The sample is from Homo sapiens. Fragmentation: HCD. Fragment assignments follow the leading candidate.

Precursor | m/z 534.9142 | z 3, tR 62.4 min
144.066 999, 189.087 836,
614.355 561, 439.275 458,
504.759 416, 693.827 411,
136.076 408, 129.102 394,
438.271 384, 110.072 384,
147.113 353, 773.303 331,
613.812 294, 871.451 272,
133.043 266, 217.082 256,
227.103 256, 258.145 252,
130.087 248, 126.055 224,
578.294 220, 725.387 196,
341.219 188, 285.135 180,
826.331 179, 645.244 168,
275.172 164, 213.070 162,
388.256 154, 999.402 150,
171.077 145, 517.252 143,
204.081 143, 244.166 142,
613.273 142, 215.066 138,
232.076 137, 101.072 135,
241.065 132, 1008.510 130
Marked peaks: y1 = 147.11, y2 = 275.17, y3 = 388.26, y5 = 614.36, y7 = 871.45, y8 = 1008.51, y8²⁺ = 504.76, y9²⁺ = 578.29, y10²⁺ = 613.81, y11²⁺ = 693.83, b2 = 217.08, y1-H2O = 129.10, y1-NH3 = 130.09, y2-NH3 = 258.15, y6-NH3 = 725.39, a2 = 189.09, int(C[Carbamidomethyl]A-CO) = 204.08, int(PE) = 227.10, int(C[Carbamidomethyl]A) = 232.08, int(FH) = 285.14, immonium Q = 101.07, immonium H = 110.07, immonium C(cam) = 133.04
Call: DTC[Carbamidomethyl]AFHEQPELQK (99%)
PTMs: carbamidomethylation on C3 | Formula: C68H103N19O24S | Calculated mass: 1601.7144 Da | Precursor mass error: +4.0 ppm | Backbone bonds with an ion: 9 of 12 | Measured neutral mass: 1601.721 Da | Order not shown by the fragments: D1-T2, E7-Q8, P9-E10